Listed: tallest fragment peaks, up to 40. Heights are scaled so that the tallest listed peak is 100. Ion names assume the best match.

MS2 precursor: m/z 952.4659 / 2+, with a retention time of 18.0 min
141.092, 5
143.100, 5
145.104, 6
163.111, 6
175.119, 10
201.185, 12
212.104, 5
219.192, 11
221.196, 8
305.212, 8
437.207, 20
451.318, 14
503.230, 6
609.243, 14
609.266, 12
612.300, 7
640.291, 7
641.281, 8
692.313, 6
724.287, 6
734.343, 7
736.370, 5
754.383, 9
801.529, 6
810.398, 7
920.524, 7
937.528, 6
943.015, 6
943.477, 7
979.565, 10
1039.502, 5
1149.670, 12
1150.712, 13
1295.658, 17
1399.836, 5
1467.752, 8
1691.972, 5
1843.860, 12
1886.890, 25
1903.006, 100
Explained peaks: 175.119: y1+, 305.212: intact tag, 437.207: y3+, 609.243: y5+, 692.313: y11++, 724.287: y6+, 734.343: b10++, 1295.658: b8+
Candidates, best first:
#1 (+304.21)-TDRFNLEDGDMMR	probable, 90%
Molecular formula: C71[13C]7H126N23[15N]O27S2 | Precursor error: +15.8 ppm | Matched intensity: 20% | Precursor neutral mass: 1902.917 Da | Order not fixed by the main ion series: T1-D2, R3-E7, G9-D10

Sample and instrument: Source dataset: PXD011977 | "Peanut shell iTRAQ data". Species sampled: Arachis hypogaea. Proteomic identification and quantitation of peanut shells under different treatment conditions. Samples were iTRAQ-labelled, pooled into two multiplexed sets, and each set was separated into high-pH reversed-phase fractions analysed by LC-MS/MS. Peptides were generated by digestion with trypsin. Data were collected on TripleTOF 5600.